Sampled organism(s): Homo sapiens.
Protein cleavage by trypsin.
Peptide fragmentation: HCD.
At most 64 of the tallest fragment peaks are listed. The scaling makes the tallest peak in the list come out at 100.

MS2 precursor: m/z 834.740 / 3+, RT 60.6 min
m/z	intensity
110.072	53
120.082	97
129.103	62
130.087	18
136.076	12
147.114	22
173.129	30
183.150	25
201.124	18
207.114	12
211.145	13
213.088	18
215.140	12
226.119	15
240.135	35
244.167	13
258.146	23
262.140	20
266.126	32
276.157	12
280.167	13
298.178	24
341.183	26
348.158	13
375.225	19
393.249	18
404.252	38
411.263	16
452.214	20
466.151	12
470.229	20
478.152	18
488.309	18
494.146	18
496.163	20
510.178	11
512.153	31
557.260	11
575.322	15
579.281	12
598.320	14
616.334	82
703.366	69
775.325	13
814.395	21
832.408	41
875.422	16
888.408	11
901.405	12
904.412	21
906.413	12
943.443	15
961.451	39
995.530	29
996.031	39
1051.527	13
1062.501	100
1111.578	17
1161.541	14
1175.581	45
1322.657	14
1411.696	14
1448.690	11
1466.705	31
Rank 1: C[+57.0215]SHQPISLLGSFLTEESPDKEK
Est. probability: 90%
Alternative assignments: none
Share of listed intensity explained: 73%
Protein: Rho guanine nucleotide exchange factor 35 (ARHGEF35, A5YM69)
Location: 458-479
Organism: Homo sapiens
What each peak is: 147.114: y1 | 276.157: y2 | 404.252: y3 | 616.334: y5 | 703.366: y6 | 832.408: y7 | 961.451: y8 | 1062.501: y9 | 1175.581: y10 | 1322.657: y11 | 1466.705: y13 | 995.530: y18^2+ | 129.103: y1-H2O | 130.087: y1-NH3 | 258.146: y2-H2O | 598.320: y5-H2O | 814.395: y7-H2O | 943.443: y8-H2O | 1448.690: y13-H2O | 496.163: b4-NH3 | 906.413: b8-NH3 | 173.129: internal-IS-CO | 183.150: internal-PI-CO | 201.124: internal-IS | 211.145: internal-PI | 213.088: internal-PD | 215.140: internal-LT | 226.119: internal-QP | 266.126: internal-HQ | 280.167: internal-PIS-H2O | 298.178: internal-PIS | 341.183: internal-PDK | 411.263: internal-PISL | 470.229: internal-PDKE | 110.072: immonium H | 120.082: immonium F | 996.031: y18^2+ iso1